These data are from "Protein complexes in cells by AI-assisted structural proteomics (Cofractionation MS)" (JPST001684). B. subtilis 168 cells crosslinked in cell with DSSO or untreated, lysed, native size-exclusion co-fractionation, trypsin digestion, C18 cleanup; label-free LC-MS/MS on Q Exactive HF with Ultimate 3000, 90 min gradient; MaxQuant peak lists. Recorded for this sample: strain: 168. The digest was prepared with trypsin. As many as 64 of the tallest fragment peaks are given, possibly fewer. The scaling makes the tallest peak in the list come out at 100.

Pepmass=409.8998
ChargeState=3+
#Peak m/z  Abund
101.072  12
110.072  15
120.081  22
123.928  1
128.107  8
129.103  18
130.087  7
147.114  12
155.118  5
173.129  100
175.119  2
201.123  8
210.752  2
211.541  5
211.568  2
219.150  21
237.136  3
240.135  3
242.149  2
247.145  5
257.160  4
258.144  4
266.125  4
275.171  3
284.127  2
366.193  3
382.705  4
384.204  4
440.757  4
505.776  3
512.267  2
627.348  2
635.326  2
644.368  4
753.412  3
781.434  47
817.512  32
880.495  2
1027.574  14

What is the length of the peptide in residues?
10 residues in total.

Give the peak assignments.
y1 at 147.114 | y2 at 275.171 | y5 at 644.368 | y6 at 781.434 | y7 at 880.495 | y7^2 at 440.757 | y8 at 1027.574 | b2 at 201.123 | y1-H2O at 129.103 | y1-NH3 at 130.087 | y2-H2O at 257.160 | y2-NH3 at 258.144 | y5-NH3 at 627.348 | y6-NH3^2 at 382.705 | y8-NH3^2 at 505.776 | a2 at 173.129 | internal VF-CO at 219.150 | internal VH at 237.136 | internal QL at 242.149 | internal VF at 247.145 | internal HQ at 266.125 | internal FVH at 384.204 | imm Q at 101.072 | imm H at 110.072 | imm F at 120.081

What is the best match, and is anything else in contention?
TVFVHQQLQK, firm